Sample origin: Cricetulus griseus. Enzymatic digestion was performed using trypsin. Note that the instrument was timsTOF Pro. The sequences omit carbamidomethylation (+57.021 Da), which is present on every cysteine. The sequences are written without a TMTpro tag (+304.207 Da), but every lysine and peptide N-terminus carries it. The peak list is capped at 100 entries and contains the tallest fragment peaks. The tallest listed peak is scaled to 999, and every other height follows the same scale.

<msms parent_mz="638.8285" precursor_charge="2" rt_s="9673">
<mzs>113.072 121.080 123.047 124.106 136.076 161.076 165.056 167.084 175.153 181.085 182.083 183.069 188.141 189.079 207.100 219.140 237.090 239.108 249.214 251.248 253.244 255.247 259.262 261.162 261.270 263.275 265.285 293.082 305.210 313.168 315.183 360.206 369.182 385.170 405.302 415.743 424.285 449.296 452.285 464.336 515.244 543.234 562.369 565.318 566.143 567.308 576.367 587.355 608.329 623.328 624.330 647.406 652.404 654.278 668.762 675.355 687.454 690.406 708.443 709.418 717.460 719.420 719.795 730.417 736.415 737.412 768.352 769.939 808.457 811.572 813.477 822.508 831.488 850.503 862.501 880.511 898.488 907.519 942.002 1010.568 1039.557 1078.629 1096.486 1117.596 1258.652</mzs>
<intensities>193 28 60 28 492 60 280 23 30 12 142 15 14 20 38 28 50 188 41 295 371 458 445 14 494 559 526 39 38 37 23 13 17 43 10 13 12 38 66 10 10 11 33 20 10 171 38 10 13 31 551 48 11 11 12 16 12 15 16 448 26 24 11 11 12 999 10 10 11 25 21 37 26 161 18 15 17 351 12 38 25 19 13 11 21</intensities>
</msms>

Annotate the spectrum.
136.076 is Imm-Y, 182.083 is y1, 424.285 is a1, 452.285 is b1, 567.308 is b2, 624.330 is b3, 709.418 is a4, 737.412 is b4, 822.508 is a5, 850.503 is b5, 907.519 is b6

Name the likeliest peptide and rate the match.
1. FDGILGMGY, 99%